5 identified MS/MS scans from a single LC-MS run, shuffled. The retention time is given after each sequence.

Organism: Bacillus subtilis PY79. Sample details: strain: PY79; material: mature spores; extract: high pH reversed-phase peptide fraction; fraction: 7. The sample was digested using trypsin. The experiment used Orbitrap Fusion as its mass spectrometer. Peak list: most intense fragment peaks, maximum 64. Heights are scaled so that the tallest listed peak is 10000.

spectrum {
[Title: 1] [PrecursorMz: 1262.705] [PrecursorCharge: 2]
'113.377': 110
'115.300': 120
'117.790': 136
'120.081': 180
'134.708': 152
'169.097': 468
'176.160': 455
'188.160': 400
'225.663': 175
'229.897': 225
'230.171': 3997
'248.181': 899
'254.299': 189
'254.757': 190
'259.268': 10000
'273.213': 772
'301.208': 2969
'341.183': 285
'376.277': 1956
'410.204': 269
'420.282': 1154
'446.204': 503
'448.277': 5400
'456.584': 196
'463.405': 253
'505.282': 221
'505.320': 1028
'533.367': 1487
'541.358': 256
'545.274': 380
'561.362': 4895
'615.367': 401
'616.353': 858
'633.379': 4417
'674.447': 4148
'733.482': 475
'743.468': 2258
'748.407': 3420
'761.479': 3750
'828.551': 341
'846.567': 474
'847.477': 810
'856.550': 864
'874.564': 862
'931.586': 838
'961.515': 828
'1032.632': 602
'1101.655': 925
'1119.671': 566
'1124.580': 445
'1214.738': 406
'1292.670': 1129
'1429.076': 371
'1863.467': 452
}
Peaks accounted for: 376.277 y1 | 505.320 y2 | 633.379 y3 | 748.407 y4 | 847.477 y5 | 961.515 y6 | 1124.580 y7 | 1292.670 y9 | 301.208 b1 | 448.277 b2 | 561.362 b3 | 674.447 b4 | 761.479 b5 | 874.564 b6 | 931.586 b7 | 1032.632 b8 | 1119.671 b9 | 615.367 y3-H2O | 616.353 y3-NH3 | 743.468 b5-H2O | 856.550 b6-H2O | 1101.655 b9-H2O | 1214.738 b10-H2O | 273.213 a1 | 420.282 a2 | 533.367 a3 | 733.482 a5 | 846.567 a6 | 169.097 internal PA | 446.204 internal PAYN | 545.274 internal PAYNV | 120.081 imm F | 230.171 whole tag
Best candidate: [TMT6plex]-AFILSIGTSLPAYNVN[Deamidated]QEK[TMT6plex] [confident]
RT: 97.8 min

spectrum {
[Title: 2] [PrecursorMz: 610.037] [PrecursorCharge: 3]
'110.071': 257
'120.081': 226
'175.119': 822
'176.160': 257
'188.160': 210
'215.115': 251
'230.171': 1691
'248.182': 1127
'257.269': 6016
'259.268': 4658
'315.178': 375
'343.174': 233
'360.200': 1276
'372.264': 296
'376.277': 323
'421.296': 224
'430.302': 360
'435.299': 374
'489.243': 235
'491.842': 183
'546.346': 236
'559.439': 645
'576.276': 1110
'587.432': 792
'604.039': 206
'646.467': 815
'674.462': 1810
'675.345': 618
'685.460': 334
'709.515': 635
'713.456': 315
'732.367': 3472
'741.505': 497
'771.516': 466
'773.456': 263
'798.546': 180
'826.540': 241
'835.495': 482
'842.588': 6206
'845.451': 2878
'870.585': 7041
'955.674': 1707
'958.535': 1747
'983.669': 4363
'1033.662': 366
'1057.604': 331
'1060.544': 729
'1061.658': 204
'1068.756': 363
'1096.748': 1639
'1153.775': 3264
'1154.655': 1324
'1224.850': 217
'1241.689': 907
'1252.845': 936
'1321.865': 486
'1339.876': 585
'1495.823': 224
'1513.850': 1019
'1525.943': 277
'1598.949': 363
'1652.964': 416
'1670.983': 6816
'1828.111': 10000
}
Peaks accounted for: 175.119 y1 | 360.200 y4 | 489.243 y5 | 576.276 y6 | 675.345 y7 | 732.367 y8 | 845.451 y9 | 958.535 y10 | 1057.604 y11 | 1154.655 y12 | 1241.689 y13 | 587.432 b1 | 674.462 b2 | 771.516 b3 | 870.585 b4 | 983.669 b5 | 1096.748 b6 | 1153.775 b7 | 1252.845 b8 | 1339.876 b9 | 1525.943 b11 | 215.115 y2-NH3 | 343.174 y4-NH3 | 1321.865 b9-H2O | 559.439 a1 | 646.467 a2 | 842.588 a4 | 955.674 a5 | 1068.756 a6 | 1224.850 a8 | 604.039 prec-H2O³⁺ | 1828.111 prec | 230.171 whole tag
Best candidate: [TMT6plex]-K[TMT6plex]SPVILGVSEGAGR [confident]
RT: 49.9 min

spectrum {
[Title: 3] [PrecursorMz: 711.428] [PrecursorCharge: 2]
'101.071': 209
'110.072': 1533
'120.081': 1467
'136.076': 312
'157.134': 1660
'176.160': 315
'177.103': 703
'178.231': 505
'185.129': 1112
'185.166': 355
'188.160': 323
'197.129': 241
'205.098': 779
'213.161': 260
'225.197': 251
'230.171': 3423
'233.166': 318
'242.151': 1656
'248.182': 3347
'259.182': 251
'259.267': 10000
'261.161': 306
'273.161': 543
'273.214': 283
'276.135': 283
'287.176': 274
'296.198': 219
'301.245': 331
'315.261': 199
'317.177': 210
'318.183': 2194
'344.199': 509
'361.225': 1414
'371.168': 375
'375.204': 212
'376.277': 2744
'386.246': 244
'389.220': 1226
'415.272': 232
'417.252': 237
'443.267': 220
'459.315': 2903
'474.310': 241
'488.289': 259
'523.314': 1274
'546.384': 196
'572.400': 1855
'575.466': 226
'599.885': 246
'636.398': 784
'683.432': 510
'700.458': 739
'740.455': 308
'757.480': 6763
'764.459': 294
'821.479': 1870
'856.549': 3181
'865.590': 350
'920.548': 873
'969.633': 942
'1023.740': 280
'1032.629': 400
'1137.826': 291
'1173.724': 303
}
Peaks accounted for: 376.277 y1 | 523.314 y2 | 636.398 y3 | 764.459 y4 | 821.479 y5 | 920.548 y6 | 185.129 b2 | 242.151 b3 | 389.220 b4 | 459.315 y2-CH4SO | 572.400 y3-CH4SO | 700.458 y4-CH4SO | 757.480 y5-CH4SO | 856.549 y6-CH4SO | 969.633 y7-CH4SO | 1173.724 y9-CH4SO | 157.134 a2 | 361.225 a4 | 318.183 internal IGF | 417.252 internal GFLV | 101.071 imm Q | 120.081 imm F | 230.171 whole tag
Best candidate: AIGFLVGQIM[Oxidation]K[TMT6plex] [fairly confident]
RT: 72.3 min

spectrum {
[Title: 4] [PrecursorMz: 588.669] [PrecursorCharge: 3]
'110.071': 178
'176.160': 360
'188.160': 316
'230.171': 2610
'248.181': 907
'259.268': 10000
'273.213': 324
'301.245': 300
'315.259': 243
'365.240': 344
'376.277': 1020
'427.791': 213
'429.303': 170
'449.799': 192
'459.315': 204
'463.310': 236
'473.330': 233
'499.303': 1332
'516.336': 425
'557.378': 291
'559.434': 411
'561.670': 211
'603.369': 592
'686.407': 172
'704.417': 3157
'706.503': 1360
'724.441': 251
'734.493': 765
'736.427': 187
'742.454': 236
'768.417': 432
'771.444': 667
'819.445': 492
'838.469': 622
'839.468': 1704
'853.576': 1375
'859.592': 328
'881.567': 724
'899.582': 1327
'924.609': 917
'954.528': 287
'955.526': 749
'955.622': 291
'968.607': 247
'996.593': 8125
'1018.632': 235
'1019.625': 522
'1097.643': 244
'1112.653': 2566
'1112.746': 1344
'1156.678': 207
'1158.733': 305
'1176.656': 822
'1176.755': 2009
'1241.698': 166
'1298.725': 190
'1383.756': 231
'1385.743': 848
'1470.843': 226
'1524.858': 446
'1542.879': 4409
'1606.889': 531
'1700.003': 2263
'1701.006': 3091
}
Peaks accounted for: 376.277 y1 | 768.417 y5 | 734.493 b2 | 881.567 b3 | 996.593 b4 | 1097.643 b5 | 1241.698 b7 | 459.315 y2-CH4SO | 516.336 y3-CH4SO | 603.369 y4-CH4SO | 704.417 y5-CH4SO | 819.445 y6-CH4SO | 559.434 a1 | 706.503 a2 | 853.576 a3 | 230.171 whole tag
Best candidate: [TMT6plex]-K[TMT6plex]FFN[Deamidated]TSGM[Oxidation]K[TMT6plex] [confident]
RT: 48.1 min

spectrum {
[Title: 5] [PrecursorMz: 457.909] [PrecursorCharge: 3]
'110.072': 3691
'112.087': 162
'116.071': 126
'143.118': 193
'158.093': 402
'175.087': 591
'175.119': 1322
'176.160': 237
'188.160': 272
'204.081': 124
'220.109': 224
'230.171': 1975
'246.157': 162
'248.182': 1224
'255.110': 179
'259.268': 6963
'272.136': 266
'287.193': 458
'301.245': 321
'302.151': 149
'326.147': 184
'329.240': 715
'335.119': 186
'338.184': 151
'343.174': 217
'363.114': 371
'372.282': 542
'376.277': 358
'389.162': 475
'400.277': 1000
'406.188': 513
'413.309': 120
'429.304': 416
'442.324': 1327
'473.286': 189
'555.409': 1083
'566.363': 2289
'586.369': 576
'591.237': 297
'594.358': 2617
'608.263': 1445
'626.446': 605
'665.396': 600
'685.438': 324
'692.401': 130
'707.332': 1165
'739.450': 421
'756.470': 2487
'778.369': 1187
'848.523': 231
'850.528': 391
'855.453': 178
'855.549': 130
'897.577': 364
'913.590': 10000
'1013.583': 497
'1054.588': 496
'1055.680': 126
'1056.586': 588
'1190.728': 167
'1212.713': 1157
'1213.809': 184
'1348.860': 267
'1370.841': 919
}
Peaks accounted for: 175.119 y1 | 246.157 y2 | 406.188 y3 | 608.263 y4 | 707.332 y5 | 778.369 y6 | 287.193 b1 | 400.277 b2 | 594.358 b4 | 665.396 b5 | 158.093 y1-NH3 | 389.162 y3-NH3 | 591.237 y4-NH3 | 372.282 a2 | 429.304 a3 | 566.363 a4 | 110.072 imm H | 112.087 imm R-NH3 | 230.171 whole tag
Best candidate: [TMT6plex]-GLGHAVW[Oxidation]C[Carbamidomethyl]AR [fairly confident]
RT: 36.7 min